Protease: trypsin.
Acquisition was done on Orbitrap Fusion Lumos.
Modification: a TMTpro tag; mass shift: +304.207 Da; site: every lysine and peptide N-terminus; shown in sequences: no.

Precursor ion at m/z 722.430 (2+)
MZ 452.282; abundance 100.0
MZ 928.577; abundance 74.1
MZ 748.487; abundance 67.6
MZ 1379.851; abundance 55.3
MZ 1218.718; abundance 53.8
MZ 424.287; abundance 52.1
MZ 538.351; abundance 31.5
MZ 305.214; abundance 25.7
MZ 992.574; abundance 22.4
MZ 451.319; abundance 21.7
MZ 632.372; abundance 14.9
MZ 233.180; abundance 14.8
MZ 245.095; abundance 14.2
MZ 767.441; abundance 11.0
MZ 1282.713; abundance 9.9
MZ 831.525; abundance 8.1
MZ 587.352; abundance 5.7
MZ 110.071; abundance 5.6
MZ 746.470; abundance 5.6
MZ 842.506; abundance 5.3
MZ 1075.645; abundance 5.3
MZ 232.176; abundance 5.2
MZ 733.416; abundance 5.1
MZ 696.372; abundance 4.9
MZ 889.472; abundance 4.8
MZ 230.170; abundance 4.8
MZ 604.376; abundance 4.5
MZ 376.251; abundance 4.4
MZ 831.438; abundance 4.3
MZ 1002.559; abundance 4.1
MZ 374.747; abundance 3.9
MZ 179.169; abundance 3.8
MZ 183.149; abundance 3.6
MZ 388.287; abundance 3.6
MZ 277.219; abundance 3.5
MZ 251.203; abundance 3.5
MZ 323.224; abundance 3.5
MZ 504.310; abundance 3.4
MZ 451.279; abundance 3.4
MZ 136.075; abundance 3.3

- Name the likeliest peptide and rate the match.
  FPM[Oxidation]PISK (high)

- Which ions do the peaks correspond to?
  y1 451.32, y2 538.35, y4 748.49, y4²⁺ 374.75, y6 992.57, b1 452.28, b3 696.37, y5-CH4SO 831.53, y6-CH4SO 928.58, b3-CH4SO 632.37, b5-CH4SO 842.51, a1 424.29, internal PM[Oxidation] 245.10, tag ion 305.21

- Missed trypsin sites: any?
  Zero missed sites.

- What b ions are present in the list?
  b1 and b3.